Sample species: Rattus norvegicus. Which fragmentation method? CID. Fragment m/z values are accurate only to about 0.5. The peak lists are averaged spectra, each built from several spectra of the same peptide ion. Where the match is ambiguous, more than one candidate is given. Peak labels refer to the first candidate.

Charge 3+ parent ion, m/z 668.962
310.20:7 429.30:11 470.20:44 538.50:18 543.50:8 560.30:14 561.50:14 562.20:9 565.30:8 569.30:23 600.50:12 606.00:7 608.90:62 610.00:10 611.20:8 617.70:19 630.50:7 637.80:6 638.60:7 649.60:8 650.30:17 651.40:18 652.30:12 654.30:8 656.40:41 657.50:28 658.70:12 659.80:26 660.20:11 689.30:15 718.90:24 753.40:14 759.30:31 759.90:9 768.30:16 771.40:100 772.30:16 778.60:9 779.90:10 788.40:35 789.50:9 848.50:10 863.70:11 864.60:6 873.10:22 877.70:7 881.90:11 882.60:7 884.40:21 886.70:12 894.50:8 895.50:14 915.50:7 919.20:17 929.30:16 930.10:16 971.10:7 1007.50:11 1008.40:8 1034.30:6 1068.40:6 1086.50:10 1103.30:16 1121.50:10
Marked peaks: 310.20 -> y2 +YK; 470.20 -> y3 +C(+57.02); 569.30 -> y4 +V; 656.40 -> y5 +S; 771.40 -> y6 +D; 884.40 -> y7 +L; 1086.50 -> y9 +DS; 895.50 -> y15^2+; 429.30 -> b4; 560.30 -> b5 +M; 689.30 -> b6 +E; 788.40 -> b7 +V; 1034.30 -> b9 +MD; 1121.50 -> b10 +S; 617.70 -> b11^2+ +L; 718.90 -> b13^2+ +DS; 768.30 -> b14^2+ +V; 848.50 -> b15^2+ +C(+57.02); 1068.40 -> y9-H2O; 608.90 -> b11-H2O^2+; 759.30 -> b14-H2O^2+; 772.30 -> y6 13C; 789.50 -> b7 13C
Possible identities:
- SQNVMEVMDSLDSVC(+57.02)YK: high, 99%
Mods: carbamidomethylation on C15
Formula: C82H133N21O31S3
Theoretical neutral mass: 2003.8638 Da
Matched intensity: 53%
Cleavages seen: 13 of 16